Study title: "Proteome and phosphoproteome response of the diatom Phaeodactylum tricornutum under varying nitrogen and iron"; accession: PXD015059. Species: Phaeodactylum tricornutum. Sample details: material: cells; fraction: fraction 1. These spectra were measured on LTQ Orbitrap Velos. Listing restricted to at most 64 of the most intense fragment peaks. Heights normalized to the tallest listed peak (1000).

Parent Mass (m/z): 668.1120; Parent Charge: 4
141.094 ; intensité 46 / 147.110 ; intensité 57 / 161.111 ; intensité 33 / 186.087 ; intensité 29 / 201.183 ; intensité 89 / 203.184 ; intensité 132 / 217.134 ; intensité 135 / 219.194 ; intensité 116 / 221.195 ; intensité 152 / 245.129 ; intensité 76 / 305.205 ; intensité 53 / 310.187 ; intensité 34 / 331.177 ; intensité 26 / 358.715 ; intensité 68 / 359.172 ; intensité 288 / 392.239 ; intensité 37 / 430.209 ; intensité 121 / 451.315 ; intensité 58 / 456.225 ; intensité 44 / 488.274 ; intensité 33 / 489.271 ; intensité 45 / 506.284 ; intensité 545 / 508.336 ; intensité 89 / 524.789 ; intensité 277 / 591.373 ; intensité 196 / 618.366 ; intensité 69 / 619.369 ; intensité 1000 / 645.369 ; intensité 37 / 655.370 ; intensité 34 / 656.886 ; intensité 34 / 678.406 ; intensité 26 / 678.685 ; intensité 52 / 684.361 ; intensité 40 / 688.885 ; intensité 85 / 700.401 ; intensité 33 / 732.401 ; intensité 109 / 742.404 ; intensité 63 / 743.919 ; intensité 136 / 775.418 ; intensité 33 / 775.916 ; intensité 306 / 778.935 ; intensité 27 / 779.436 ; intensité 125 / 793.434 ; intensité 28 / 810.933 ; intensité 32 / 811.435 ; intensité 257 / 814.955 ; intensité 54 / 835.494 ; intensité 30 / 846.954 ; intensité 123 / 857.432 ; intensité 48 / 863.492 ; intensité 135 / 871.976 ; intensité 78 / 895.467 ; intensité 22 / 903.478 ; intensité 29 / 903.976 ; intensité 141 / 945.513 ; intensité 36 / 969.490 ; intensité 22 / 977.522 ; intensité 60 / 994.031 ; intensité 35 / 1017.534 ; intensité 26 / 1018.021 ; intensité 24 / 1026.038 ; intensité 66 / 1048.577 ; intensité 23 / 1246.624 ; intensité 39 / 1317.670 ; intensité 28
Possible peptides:
  [+304.2054]-SNIPFNAASSSK[+304.2054]DSM[+15.9949]GK[+304.2054] [near certain, 99%]
Elemental formula: C93[13C]21H189N30[15N]3O37S | Monoisotopic mass: 2668.4258 Da
Peak identities: 186.09 = int. NA; 217.13 = int. PF-CO; 245.13 = int. PF; 359.17 = int. PFN; 392.24 = b1; 430.21 = int. PFNA; 451.32 = y1; 488.27 = b2-H2O; 506.28 = b2; 508.34 = y2; 591.37 = a3; 619.37 = b3; 645.37 = y6²⁺; 655.37 = y3; 656.89 = y7-CH4SO²⁺; 678.41 = y4-CH4SO; 684.36 = y14³⁺; 688.89 = y7²⁺; 700.40 = y8-CH4SO²⁺; 732.40 = y8²⁺; 742.40 = y4; 743.92 = y9-CH4SO²⁺; 775.92 = y9²⁺; 779.44 = y10-CH4SO²⁺; 793.43 = y5-CH4SO; 811.44 = y10²⁺; 814.96 = y11-CH4SO²⁺; 835.49 = a5; 846.95 = y11²⁺; 857.43 = y5; 863.49 = b5; 871.98 = y12-CH4SO²⁺; 895.47 = y12-NH3²⁺; 903.98 = y12²⁺; 977.52 = b6; 994.03 = y14-CH4SO²⁺; 1017.53 = y14-NH3²⁺; 1018.02 = y14-NH3²⁺ 13C; 1026.04 = y14²⁺; 1048.58 = b7